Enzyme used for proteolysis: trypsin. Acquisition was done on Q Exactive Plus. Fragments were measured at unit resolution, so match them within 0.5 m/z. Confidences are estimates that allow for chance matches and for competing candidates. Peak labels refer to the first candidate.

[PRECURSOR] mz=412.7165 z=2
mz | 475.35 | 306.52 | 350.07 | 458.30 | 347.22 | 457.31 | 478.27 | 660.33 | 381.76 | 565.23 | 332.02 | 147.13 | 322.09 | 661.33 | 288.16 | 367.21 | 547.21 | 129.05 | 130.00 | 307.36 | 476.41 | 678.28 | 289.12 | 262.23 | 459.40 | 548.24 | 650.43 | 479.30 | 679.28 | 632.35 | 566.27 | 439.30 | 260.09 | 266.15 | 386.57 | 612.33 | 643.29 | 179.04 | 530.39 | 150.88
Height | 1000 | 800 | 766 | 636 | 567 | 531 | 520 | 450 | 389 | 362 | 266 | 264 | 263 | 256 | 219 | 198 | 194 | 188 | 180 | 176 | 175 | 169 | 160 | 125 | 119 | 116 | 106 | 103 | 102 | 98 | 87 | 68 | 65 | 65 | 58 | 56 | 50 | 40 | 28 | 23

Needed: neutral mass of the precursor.
823.418 Da [(m/z − 1.00728) × 2].

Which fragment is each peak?
y1 +K at 147.13 | y2 +L at 260.09 | y3 +S at 347.22 | y4 +Q at 475.35 | y5 +H at 612.33 | y5^2+ at 306.52 | b3 +(-17.03)-QTH at 350.07 | b4 +Q at 478.27 | b5 +S at 565.23 | b6 +L at 678.28 | y1-H2O at 129.05 | y4-NH3 at 458.30 | b5-H2O at 547.21 | b6-H2O at 660.33 | a3 at 322.09 | y4-NH3 isotope at 459.40 | y4 isotope at 476.41 | b4 isotope at 479.30 | b5 isotope at 566.27

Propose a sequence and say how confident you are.
1) (-17.03)-QTHQSLK - confident

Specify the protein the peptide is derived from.
Uncharacterized protein YabN (yabN, P37556), residues 255 to 261.

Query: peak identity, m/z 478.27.
Ion b4 is the peak at m/z 478.27: the first 4 residues (QTHQ), charge 1+.

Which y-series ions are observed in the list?
y1, y2, y3, y4 and y5.

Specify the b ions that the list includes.
b3, b4, b5 and b6.